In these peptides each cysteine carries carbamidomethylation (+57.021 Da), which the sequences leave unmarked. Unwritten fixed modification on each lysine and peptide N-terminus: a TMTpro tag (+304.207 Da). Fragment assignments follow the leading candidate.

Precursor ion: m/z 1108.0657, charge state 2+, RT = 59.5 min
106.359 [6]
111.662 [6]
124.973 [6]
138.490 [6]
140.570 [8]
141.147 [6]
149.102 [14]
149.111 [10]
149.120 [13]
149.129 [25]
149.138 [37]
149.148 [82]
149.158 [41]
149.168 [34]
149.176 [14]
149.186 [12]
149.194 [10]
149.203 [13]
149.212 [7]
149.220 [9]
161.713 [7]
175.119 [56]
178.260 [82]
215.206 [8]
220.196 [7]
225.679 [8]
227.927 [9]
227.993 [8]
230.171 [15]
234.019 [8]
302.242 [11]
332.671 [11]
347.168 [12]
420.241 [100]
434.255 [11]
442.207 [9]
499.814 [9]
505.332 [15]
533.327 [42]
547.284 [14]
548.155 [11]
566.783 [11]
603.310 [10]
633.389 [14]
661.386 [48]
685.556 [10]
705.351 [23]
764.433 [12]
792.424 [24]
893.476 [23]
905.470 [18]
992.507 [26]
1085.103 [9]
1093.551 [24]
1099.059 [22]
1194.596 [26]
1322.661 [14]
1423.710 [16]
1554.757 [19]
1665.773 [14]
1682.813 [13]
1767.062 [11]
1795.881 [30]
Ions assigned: y1+ +R 175.119, y3+ +GD 347.168, y5+ +SL 547.284, y7+ +SA 705.351, y9+ +SL 905.470, y10+ +S 992.507, y11+ +T 1093.551, y12+ +T 1194.596, y13+ +Q 1322.661, y14+ +T 1423.710, y15+ +M 1554.757, y16+ +Q 1682.813, y17+ +I 1795.881, b1+ +D 420.241, b2+ +I 533.327, b3+ +Q 661.386, b4+ +M 792.424, b5+ +T 893.476, y16-NH3+ 1665.773, a2+ 505.332, a3+ 633.389, a4+ 764.433, prec-H2O++ 1099.059
ID: DIQMTQTTSSLSASLGDR
Match confidence: 99%
Alternative assignments: none close
Mods: only the fixed ones
Formula: C84[13C]7H156N24[15N]2O35S
Calculated monoisotopic mass: 2214.1123 Da
Error: +2.1 ppm
Bond coverage: 13 of 17
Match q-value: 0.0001
Neutral mass: 2214.117 Da
Order taken from the database: S10-L11, S12-A13, S14-L15, G16-D17

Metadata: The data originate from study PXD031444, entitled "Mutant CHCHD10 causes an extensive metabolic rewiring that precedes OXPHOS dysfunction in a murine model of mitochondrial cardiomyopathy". The sample was sourced from Mus musculus. Sample details: material: heart. The enzyme used for digestion was trypsin. Recorded with HCD fragmentation (instrument: Orbitrap Fusion Lumos).